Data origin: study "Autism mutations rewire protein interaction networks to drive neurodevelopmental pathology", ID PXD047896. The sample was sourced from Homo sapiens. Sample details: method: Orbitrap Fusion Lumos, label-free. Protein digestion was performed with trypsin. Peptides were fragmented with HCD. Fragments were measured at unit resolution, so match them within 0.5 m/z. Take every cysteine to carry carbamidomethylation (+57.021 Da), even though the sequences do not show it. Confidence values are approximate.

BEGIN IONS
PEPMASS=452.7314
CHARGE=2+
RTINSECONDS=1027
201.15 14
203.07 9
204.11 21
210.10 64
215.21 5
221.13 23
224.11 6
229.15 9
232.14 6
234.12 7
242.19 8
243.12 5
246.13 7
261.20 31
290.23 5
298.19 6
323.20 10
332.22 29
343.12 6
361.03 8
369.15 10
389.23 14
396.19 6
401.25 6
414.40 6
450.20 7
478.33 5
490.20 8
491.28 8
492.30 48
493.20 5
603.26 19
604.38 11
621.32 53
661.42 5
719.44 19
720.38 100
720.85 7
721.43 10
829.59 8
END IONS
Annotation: y2 +GK = 204.11, y3 +G = 261.20, y4 +A = 332.22, y5 +C = 492.30, y6 +E = 621.32, y7 +V = 720.38, y7++ = 361.03, y6-H2O = 603.26, y5 iso1 = 493.20
Best match: AIVECAGGK
Confidence: firm, 99%
Competing matches: none found
Elemental formula: C37H65N11O13S
Precursor error: -0.2 ppm
Share of listed intensity explained: 49%
From protein: PAX-interacting protein 1 (PAXIP1, Q6ZW49)
Protein's organism: Homo sapiens
Observed mass: 903.448 Da
Order taken from the database: A1-I2, G8-K9